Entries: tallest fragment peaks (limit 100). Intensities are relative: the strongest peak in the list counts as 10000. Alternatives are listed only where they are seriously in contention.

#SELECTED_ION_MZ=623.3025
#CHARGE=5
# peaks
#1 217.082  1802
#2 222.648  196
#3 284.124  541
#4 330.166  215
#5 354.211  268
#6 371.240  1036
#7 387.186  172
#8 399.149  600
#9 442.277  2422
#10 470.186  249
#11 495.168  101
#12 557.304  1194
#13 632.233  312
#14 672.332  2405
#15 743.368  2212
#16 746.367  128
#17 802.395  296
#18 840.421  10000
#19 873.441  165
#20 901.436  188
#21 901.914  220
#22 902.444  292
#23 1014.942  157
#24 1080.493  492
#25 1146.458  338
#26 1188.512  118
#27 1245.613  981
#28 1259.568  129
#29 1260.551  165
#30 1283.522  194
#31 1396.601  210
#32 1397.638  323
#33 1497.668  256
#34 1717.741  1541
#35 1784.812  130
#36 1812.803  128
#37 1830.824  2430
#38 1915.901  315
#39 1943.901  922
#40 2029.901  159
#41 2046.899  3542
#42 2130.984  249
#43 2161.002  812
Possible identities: {"SELGYTLHGDDKVHSYEDIIPADDAPVR": "near certain, 99%"}
Modifications: none | Molecular formula: C136H206N36O48 | Monoisotopic mass: 3111.4785 Da | Error: -0.8 ppm | Matched intensity: 73% | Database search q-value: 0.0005 | Residues whose order the peaks leave open: S1-E2, Y5-H8, G9-D11, K12-Y16, E17-D18, P26-R28
Assignments: b2 (217.082), int. PAD (284.124), b3 (330.166), y3-NH3 (354.211), y3 (371.240), b4 (387.186), int. PADD (399.149), y4 (442.277), int. PADDA (470.186), int. SYED (495.168), y5 (557.304), y6 (672.332), y7 (743.368), b7-H2O (746.367), y8 (840.421), a8 (873.441), b8 (901.436), b16²⁺ (901.914), b18-H2O²⁺ (1014.942), b19²⁺ (1080.493), b11 (1188.512), b16-H2O (1784.812), b18 (2046.899)

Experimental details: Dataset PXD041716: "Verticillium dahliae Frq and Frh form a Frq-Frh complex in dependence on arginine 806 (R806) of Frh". The sample analysed here came from Verticillium dahliae JR2. The sample: strain: JR2; material: mycelium; medium: simulated xylem medium; time: 2 days; extract: GFP pull-down eluate. Enzyme used for proteolysis: trypsin. Spectra from Q Exactive HF. These are deconvoluted peaks, so an ion of higher charge, the precursor included, can appear at its 1+ m/z.